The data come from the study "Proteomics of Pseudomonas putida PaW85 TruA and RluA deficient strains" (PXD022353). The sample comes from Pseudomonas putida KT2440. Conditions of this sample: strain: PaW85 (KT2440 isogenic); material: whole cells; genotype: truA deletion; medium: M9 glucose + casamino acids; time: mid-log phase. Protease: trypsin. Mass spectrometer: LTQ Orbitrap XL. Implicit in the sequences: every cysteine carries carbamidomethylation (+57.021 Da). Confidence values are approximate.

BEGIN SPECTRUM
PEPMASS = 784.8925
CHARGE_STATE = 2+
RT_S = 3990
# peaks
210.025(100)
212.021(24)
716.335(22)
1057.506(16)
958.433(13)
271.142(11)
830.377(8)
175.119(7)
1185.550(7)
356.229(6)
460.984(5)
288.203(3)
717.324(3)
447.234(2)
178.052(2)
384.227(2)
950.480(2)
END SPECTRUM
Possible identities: {"VGNIQVQNPGDSNAR": "99%"}
Modified residues: none | Monoisotopic mass: 1567.7703 Da | Mass error: +0.1 ppm | Matched intensity: 41% | Backbone bonds with an ion: 8 of 14 | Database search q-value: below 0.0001 | Source protein: Peptidase (PP_4610, Q88E58) | Residues: 266-280 | Observed mass: 1567.770 Da | Order taken from the database: V1-N3, P9-D11, S12-A14
Peak assignments: y1 175.119 | b3 271.142 | a4 356.229 | b4 384.227 | y4 447.234 | y7 716.335 | y8 830.377 | y9 958.433 | y10 1057.506 | y11 1185.550